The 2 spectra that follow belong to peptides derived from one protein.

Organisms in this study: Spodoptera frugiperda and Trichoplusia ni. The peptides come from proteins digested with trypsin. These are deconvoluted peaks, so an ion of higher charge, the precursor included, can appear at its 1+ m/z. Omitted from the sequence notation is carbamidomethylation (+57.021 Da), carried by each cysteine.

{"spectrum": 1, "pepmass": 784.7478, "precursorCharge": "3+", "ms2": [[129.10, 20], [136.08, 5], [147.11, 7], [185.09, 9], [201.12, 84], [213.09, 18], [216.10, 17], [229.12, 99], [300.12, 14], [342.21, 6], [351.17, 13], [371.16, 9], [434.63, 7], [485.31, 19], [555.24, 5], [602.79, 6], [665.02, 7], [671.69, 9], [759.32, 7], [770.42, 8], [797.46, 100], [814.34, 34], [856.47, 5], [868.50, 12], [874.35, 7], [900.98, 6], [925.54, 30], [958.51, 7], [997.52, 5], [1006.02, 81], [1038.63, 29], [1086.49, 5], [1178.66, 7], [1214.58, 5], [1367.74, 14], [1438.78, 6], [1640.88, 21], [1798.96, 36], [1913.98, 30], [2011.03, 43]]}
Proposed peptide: DLLPDSATTADDVLKPTNPAAVK
ID confidence: confident
Peaks accounted for: 147.11 y1, 485.31 y5, 797.46 y8, 925.54 y9, 1038.63 y10, 1367.74 y13, 1438.78 y14, 770.42 y15++, 1640.88 y16, 856.47 y17++, 1798.96 y18, 1913.98 y19, 2011.03 y20, 1006.02 y20++, 229.12 b2, 342.21 b3, 129.10 y1-H2O, 997.52 y20-NH3++, 201.12 a2, 185.09 int PD-CO, 213.09 int PD, 216.10 int TN, 300.12 int PDS, 371.16 int PDSA

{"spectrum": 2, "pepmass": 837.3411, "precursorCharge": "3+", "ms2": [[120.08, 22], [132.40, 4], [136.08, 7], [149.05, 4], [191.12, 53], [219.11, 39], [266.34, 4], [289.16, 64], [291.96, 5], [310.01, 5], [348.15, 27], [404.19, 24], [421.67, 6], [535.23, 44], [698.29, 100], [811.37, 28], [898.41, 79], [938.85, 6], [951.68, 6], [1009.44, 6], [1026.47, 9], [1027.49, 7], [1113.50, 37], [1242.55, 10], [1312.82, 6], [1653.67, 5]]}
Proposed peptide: AFEMDTTEDNNESQSLYMDNR
ID confidence: confident
Peaks accounted for: 289.16 y2, 404.19 y3, 535.23 y4, 698.29 y5, 811.37 y6, 898.41 y7, 1026.47 y8, 1113.50 y9, 1242.55 y10, 219.11 b2, 348.15 b3, 1009.44 y8-NH3, 191.12 a2, 120.08 imm F, 136.08 imm Y

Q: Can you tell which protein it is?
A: Nuclear pore complex protein Nup98-Nup96 (LOC113508908, A0A7E5X573, Trichoplusia ni).